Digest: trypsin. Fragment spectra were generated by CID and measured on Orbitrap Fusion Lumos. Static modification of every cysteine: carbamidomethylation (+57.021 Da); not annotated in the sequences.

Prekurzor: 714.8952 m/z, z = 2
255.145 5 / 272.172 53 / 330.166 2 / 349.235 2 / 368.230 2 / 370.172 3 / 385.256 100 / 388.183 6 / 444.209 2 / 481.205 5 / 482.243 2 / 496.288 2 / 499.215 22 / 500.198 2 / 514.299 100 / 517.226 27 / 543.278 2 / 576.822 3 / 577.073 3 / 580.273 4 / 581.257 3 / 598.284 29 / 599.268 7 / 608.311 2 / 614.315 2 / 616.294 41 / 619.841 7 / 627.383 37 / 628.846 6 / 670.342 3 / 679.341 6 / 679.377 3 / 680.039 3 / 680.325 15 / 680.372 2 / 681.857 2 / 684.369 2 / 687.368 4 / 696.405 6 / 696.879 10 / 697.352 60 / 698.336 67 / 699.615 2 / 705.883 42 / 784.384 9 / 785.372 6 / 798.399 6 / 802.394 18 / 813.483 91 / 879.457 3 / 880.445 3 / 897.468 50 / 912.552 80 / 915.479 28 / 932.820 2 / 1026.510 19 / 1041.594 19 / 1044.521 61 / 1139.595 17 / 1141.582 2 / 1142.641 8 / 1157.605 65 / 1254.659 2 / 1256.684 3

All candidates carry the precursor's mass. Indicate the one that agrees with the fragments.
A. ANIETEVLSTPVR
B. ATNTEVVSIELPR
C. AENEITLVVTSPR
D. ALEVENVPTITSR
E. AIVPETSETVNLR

Final answer: B, ATNTEVVSIELPR. The counts of b and y ions that match are 2 for A, 18 for B, 4 for C, 2 for D and 3 for E.

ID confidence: probable
What each peak is:
  255.145 y2-17
  272.172 y2
  330.166 int TEV
  368.230 y3-17
  370.172 b4-18
  385.256 y3
  388.183 b4
  444.209 int NTEV
  496.288 y4-18
  499.215 b5-18
  500.198 b5-17
  514.299 y4
  517.226 b5
  598.284 b6-18
  599.268 b6-17
  616.294 b6
  619.841 y11-18^2
  627.383 y5
  628.846 y11^2
  696.405 y6-18
  697.352 b7-18
  698.336 b7-17
  705.883 prec-18^2
  784.384 b8-18
  785.372 b8-17
  802.394 b8
  813.483 y7
  897.468 b9-18
  912.552 y8
  915.479 b9
  1026.510 b10-18
  1041.594 y9
  1044.521 b10
  1139.595 b11-18
  1142.641 y10
  1157.605 b11
  1254.659 b12
  1256.684 y11